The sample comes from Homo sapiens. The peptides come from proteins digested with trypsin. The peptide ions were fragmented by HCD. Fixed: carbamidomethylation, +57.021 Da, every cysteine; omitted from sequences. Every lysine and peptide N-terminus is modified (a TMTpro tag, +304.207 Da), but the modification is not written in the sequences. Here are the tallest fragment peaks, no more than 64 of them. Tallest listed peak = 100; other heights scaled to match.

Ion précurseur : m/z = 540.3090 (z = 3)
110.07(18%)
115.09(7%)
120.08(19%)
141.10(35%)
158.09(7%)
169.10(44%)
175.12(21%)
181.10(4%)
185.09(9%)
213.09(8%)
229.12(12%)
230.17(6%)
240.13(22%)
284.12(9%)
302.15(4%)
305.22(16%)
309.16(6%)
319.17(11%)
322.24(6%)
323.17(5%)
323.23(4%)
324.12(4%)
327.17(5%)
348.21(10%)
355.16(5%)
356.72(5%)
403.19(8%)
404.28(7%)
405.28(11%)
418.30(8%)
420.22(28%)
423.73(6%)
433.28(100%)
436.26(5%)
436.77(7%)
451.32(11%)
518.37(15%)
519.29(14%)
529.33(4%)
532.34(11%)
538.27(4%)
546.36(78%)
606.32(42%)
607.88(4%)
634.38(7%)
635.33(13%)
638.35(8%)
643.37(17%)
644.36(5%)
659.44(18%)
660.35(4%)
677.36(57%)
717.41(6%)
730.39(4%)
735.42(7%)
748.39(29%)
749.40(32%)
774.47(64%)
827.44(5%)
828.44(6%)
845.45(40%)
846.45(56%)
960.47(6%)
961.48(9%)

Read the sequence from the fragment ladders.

The 3+ precursor at m/z 540.3090 corresponds to a neutral mass of 1617.905 Da.

The y ladder begins at 19.018 (water plus a proton) and is read from the C-terminus:
y1 175.12: +156.10 = R
y3 319.17: +144.05 = perhaps G + S (order unknown)
y4 420.22: +101.05 = T
y5 519.29: +99.07 = V
y6 606.32: +87.03 = S
y7 677.36: +71.04 = A
y8 748.39: +71.03 = A
y9 845.45: +97.06 = P
y10 960.47: +115.02 = D
From the last y ion up to MH+: 658.44 = a gap of unknown composition

b ions: N-terminus first, starting mass one proton (1.007):
b1 433.28: +432.27 = Q with the terminal +304.21
b2 546.36: +113.08 = L/I
b3 659.44: +113.08 = L/I
b4 774.47: +115.03 = D

Reading, N- to C-terminus: QLLDPAASVT[144.05]R (unresolved stretches are given as masses). L is written for L/I.

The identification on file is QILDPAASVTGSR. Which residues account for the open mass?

Gap 144.05 -> GS (144.053)
Its calculated mass is 1617.901 Da, and the precursor gives 1617.905.

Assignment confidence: very high, 99%
Annotated peaks:
175.12,y1
319.17,y3
420.22,y4
519.29,y5
606.32,y6
677.36,y7
748.39,y8
845.45,y9
960.47,y10
433.28,b1
546.36,b2
659.44,b3
774.47,b4
158.09,y1-17
302.15,y3-17
403.19,y4-17
730.39,y8-18
827.44,y9-18
529.33,b2-17
405.28,a1
518.37,a2
141.10,internal PA-28
169.10,internal PA
185.09,internal DP-28
213.09,internal DP
229.12,internal LD
240.13,internal PAA
284.12,internal DPA
327.17,internal PAAS
355.16,internal DPAA
305.22,tag ion